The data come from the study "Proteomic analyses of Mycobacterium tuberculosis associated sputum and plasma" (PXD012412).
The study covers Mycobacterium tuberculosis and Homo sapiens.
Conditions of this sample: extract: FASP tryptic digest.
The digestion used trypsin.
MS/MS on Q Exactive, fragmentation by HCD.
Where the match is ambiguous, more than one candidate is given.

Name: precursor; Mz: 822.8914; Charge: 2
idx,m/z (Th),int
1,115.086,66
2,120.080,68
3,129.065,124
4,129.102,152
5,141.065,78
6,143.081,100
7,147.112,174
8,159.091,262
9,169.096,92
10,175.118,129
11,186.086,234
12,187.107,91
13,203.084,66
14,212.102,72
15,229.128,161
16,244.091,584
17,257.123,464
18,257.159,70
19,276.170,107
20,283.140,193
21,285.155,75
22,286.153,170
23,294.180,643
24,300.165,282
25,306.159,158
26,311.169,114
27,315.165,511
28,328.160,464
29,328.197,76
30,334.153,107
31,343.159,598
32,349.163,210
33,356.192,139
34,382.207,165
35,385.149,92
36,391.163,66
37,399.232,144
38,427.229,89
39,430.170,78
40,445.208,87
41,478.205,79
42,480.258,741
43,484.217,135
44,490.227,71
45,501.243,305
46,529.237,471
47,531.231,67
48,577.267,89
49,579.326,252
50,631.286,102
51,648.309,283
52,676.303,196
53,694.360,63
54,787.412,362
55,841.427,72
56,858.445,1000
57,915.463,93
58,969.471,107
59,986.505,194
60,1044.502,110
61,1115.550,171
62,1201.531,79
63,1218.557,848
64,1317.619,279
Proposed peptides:
- AAGGAVCEQPLGLEC(+71.04)R (confidence 90%)
PTMs: propionamide on C15; Monoisotopic mass: 1643.7760 Da; Explained intensity: 41%; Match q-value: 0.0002; Source protein: Mucin-5B (MUC5B, Q9HC84); Observed mass: 1643.768 Da; Order taken from the database: P10-L11, G12-L13
Assigned peaks:
a2+ 115.086
b2+ 143.081
y1+ 175.118
AGG internal 186.086
a4+ 229.128
b4+ 257.123
GGAV internal 285.155
a5+ 300.165
b5+ 328.160
y2+ 349.163
a6+ 399.232
b6+ 427.229
y3+ 478.205
y5-NH3+ 631.286
y5+ 648.309
y7-NH3+ 841.427
y7+ 858.445
y8-NH3+ 969.471
y8+ 986.505
y9+ 1115.550
y10-NH3+ 1201.531
y10+ 1218.557
y11+ 1317.619